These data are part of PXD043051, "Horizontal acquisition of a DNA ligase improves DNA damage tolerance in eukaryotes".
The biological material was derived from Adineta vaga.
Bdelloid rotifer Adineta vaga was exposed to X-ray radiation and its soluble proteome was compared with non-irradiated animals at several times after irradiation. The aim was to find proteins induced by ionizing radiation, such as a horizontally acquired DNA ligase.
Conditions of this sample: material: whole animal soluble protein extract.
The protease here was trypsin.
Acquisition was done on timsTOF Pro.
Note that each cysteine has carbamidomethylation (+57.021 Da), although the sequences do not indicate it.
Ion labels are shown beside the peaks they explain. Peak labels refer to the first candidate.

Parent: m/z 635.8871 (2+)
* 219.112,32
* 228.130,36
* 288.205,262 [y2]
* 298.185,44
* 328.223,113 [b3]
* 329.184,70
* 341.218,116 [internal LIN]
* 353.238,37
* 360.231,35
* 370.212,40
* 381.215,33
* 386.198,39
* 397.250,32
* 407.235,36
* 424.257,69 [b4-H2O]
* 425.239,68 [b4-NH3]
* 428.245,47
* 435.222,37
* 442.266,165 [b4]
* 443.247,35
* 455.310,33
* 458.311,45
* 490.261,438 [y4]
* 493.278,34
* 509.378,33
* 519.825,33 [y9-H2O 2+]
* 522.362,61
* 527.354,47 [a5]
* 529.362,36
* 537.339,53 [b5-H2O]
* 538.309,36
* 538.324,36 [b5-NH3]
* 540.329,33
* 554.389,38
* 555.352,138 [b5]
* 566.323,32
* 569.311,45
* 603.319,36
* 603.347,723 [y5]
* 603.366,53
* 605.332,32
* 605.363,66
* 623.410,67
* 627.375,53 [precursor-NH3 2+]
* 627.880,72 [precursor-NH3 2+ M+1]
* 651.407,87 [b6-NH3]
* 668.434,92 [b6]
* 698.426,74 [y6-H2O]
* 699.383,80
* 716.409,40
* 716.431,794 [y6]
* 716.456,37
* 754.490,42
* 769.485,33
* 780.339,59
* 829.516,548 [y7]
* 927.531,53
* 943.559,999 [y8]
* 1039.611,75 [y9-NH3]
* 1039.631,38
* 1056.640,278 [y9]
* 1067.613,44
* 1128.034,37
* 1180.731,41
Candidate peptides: {"TLINLILSDLR": "99%"}
Precursor error: -4.7 ppm
Matched intensity: 75%
Cleavages seen: 7 of 10
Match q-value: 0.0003
Neutral mass: 1269.760 Da
Stretches of unproven order: T1-L2, S8-D9, L10-R11